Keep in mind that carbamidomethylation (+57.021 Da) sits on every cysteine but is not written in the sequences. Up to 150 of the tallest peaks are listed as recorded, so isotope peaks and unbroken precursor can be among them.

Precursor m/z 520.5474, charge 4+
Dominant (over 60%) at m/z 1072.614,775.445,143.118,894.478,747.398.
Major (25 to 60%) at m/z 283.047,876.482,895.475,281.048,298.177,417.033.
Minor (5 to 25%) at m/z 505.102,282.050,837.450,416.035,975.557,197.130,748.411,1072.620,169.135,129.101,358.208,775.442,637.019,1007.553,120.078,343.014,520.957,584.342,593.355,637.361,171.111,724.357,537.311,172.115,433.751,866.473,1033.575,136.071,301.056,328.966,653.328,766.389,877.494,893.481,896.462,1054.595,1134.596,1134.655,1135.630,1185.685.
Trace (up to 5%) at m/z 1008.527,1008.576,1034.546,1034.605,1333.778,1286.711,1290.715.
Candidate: GLADKVYFLPVTPEFVRK
Certainty: 90%
Close rivals: nothing close
Calculated monoisotopic mass: 2078.1564 Da | Explained intensity: 58% | Bonds covered: 8 of 17
Peak identities:
775.45: y6
876.48: y7
975.56: y8
1072.61: y9
358.21: y9^3
1185.69: y10
593.36: y10^2
637.02: y16^3
171.11: b2
584.34: b6
747.40: b7
894.48: b8
1007.55: b9
129.10: y1-18
1054.60: y9-18
1286.71: b12-18
143.12: a2
866.47: a8
298.18: internal-PVT
120.08: F immonium
895.48: b8 isotope

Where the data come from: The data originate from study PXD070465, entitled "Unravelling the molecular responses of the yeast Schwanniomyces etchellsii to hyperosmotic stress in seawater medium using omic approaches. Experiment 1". Sample details: organism: Schwanniomyces etchellsii; strain: CECT 11406; material: yeast cells. Enzymatic digestion was performed using trypsin. Which instrument? TripleTOF 6600+.